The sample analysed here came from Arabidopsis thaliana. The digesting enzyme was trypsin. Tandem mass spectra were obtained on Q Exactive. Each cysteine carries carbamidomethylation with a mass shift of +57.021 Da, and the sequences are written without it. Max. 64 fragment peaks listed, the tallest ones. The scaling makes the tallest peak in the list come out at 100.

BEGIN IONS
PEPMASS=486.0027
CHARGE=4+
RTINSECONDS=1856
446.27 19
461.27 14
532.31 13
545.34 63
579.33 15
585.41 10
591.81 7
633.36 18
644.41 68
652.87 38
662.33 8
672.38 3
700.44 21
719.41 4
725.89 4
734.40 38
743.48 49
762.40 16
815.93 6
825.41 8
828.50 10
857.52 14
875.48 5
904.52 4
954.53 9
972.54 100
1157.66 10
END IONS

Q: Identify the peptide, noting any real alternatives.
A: FYYYFGKPIETAGKEK
Reliability: 99%

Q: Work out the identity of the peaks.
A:
461.27  y_4
532.31  y_5
633.36  y_6
762.40  y_7
875.48  y_8
972.54  y_9
1157.66  y_11
579.33  y_11^2
652.87  y_12^2
734.40  y_13^2
815.93  y_14^2
954.53  y_9-H2O
725.89  y_13-NH3^2

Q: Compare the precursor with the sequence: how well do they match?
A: m/z (calc) = 486.0003; error = +5.0 ppm.

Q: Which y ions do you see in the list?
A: y4, y5, y6, y7, y8, y9, y11, y12, y13 and y14.

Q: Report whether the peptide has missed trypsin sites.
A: Cleavage was missed after K14, for a total of 1.

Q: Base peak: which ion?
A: m/z 972.54, ion y_9, the last 9 residues (PIETAGKEK), charge 1+.